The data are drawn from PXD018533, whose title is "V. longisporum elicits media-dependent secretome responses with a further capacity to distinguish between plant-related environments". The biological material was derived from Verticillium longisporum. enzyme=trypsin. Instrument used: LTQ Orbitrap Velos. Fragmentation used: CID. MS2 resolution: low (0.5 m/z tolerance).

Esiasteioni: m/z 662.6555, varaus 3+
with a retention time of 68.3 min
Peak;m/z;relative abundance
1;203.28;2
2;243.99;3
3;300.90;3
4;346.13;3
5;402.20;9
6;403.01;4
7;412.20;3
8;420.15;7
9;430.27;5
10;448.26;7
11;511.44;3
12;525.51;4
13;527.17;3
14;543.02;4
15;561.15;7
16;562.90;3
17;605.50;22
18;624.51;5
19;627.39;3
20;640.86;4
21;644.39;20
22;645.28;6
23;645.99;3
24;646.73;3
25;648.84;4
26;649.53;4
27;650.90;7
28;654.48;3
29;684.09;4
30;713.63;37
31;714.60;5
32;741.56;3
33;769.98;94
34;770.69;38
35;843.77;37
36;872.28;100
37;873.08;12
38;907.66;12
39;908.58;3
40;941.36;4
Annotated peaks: [(527.17, "y4"), (511.44, "y8^2"), (648.84, "y10^2 +QF"), (713.63, "y11^2 +E"), (769.98, "y12^2 +L"), (843.77, "y13^2 +F"), (872.28, "y14^2 +G"), (907.66, "y15^2 +A"), (605.50, "y15^3"), (243.99, "b3 +DGA"), (448.26, "b5 +GF"), (561.15, "b6 +L"), (430.27, "b5-18")]
Possible peptides:
- DGAGFLEQFFYAISQHR (0.99)
Mods: none | Formula: C92H128N24O26 | Calculated monoisotopic mass: 1984.9432 Da | Neutral mass: 1984.945 Da | Order taken from the database: D1-G2, Q8-F9, F10-I13, S14-R17